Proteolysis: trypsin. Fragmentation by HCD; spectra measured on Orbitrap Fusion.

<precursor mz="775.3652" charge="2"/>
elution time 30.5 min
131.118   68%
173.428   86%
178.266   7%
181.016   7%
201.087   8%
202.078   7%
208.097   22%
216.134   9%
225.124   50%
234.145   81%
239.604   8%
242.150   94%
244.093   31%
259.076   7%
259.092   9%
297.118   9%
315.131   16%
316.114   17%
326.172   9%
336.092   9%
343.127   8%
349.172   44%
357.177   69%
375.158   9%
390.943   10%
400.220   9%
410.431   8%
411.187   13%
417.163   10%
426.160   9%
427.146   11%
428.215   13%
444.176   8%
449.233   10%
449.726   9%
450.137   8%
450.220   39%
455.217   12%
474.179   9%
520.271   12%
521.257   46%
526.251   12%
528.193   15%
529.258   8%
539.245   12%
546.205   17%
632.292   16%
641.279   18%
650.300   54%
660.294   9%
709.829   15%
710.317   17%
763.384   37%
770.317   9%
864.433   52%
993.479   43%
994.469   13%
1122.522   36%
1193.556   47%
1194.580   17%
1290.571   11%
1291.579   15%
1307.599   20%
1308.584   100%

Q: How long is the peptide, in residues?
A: Number of residues: 14.

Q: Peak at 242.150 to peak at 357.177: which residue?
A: They sit 115.027 apart, and that matches aspartate (D) (residue mass 115.027).

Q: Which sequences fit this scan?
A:
1. LQDAEETIEATN[Deamidated]SK - 99%

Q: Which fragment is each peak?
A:
mz,ion
201.087,AE internal
216.134,y(2)-H2O
225.124,b(2)-NH3
234.145,y(2)
242.150,b(2)
244.093,QD internal
259.092,EE internal
315.131,QDA internal
316.114,DAE internal
349.172,y(3)
357.177,b(3)
400.220,a(4)
411.187,b(4)-NH3
417.163,EATN[Deamidated] internal
428.215,b(4)
444.176,QDAE internal
450.220,y(4)
521.257,y(5)
539.245,b(5)-H2O
632.292,y(6)-H2O
650.300,y(6)
710.317,y(13)-NH3^2
763.384,y(7)
770.317,b(7)-NH3
864.433,y(8)
993.479,y(9)
1122.522,y(10)
1193.556,y(11)
1290.571,y(12)-H2O
1291.579,y(12)-H2O M+1
1308.584,y(12)